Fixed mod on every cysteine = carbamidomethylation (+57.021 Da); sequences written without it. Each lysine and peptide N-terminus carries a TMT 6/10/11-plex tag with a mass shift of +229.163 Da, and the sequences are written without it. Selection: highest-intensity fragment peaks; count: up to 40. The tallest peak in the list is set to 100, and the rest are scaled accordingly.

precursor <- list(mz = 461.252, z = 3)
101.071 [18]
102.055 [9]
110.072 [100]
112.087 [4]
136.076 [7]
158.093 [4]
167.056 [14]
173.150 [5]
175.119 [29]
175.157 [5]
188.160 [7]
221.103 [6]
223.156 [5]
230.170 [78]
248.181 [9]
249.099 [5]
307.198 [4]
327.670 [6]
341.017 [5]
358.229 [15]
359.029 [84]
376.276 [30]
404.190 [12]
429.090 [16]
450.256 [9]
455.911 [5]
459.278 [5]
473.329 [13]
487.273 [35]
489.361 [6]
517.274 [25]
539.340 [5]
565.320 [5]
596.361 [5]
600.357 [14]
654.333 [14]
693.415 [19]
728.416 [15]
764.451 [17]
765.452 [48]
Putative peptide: QELQHLNDR - very strong, 99%
Mods: only the fixed ones
Formula: C55[13C]4H97N18[15N]O19
Intensity explained: 54%
Bonds covered: 7 of 8
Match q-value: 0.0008
Taxon: Oreochromis niloticus
Neutral mass: 1380.734 Da
Order taken from the database: N7-D8
Fragment matches: 101.071 -> imm. Q; 102.055 -> imm. E; 110.072 -> imm. H; 112.087 -> imm. R-17; 158.093 -> y1-17; 175.119 -> y1; 230.170 -> tag ion; 327.670 -> y5^2+; 358.229 -> b1; 404.190 -> y3; 459.278 -> a2; 487.273 -> b2; 517.274 -> y4; 600.357 -> b3; 654.333 -> y5; 728.416 -> b4

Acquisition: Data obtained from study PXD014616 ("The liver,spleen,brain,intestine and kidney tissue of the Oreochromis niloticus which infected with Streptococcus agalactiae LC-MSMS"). The sample was taken from Oreochromis niloticus niloticus. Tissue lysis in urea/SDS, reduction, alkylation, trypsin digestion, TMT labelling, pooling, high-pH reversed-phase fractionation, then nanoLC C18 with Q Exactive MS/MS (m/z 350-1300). Sample details: fraction: 5. The protein sample was treated with trypsin for digestion. Fragmentation by HCD; spectra measured on Q Exactive.